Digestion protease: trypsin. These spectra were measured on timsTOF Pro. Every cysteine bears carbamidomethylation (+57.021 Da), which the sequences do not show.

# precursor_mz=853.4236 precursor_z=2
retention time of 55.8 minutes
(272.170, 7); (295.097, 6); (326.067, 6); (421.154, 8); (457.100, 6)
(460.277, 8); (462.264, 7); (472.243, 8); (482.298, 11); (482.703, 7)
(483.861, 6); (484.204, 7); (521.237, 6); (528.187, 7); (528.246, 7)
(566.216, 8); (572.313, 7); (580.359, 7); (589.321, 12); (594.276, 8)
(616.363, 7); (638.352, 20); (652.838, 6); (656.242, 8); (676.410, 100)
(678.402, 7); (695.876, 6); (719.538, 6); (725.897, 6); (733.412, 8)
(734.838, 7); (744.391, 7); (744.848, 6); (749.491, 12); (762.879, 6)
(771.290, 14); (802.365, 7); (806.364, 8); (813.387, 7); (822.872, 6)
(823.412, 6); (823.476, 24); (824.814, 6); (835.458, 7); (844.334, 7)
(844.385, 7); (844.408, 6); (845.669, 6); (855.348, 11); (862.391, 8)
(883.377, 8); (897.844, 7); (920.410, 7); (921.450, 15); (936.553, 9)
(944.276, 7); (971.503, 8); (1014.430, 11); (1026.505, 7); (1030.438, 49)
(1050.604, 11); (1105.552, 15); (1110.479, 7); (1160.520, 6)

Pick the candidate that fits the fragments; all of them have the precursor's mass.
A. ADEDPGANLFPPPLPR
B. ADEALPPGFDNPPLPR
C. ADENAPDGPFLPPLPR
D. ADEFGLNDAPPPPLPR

Option A.

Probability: 99%
Peaks accounted for:
ion	m/z
y_2	272.170
y_8-NH3(2+)	460.277
y_4	482.298
b_5	528.187
y_12(2+)	638.352
b_7	656.242
y_6	676.410
y_13(2+)	695.876
y_7	823.476
precursor-H2O(2+)	844.408
b_9	883.377
y_8	936.553
b_10	1030.438
y_9	1050.604
b_11-NH3	1110.479